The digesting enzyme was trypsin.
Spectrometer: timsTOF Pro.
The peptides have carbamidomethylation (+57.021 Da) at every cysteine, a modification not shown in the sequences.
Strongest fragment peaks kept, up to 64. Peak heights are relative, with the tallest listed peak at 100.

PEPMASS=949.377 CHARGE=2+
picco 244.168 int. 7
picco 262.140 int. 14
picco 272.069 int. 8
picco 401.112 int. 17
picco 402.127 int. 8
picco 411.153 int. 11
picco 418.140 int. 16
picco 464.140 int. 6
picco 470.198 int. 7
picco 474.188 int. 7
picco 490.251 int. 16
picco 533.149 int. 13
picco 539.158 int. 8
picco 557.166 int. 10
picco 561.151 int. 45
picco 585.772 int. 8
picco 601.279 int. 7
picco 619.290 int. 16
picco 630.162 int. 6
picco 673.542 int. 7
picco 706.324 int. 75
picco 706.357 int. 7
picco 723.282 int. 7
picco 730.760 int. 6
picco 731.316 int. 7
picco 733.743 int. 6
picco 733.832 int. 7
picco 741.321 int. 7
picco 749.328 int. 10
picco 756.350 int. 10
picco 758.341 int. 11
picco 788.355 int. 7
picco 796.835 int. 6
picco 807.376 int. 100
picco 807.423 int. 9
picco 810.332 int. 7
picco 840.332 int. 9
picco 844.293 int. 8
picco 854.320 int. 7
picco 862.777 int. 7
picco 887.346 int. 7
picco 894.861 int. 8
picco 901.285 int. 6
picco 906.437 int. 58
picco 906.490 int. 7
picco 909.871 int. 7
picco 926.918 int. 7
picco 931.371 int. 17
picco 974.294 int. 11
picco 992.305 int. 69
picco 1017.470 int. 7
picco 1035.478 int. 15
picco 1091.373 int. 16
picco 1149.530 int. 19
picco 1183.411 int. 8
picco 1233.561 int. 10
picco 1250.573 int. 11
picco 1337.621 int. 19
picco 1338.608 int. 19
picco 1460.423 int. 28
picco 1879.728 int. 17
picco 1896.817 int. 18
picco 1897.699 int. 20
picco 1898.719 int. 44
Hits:
1. (pyro)-QCECSTNEVTSEDLDK (99%)
Mods: cyclisation to pyroglutamate on the N-terminus
Matched intensity: 56%
Backbone bonds with an ion: 12 of 15
Observed mass: 1896.739 Da
Residues the ladder does not order: Q1-C2, D13-L14, D15-K16
Peak assignments: 262.140 y2 | 490.251 y4 | 619.290 y5 | 706.324 y6 | 807.376 y7 | 906.437 y8 | 1035.478 y9 | 1149.530 y10 | 1250.573 y11 | 1337.621 y12 | 749.328 y13++ | 272.069 b2 | 401.112 b3 | 561.151 b4 | 992.305 b8 | 1091.373 b9 | 601.279 y5-H2O | 1017.470 y9-H2O | 1233.561 y11-NH3 | 630.162 b5-H2O | 974.294 b8-H2O | 533.149 a4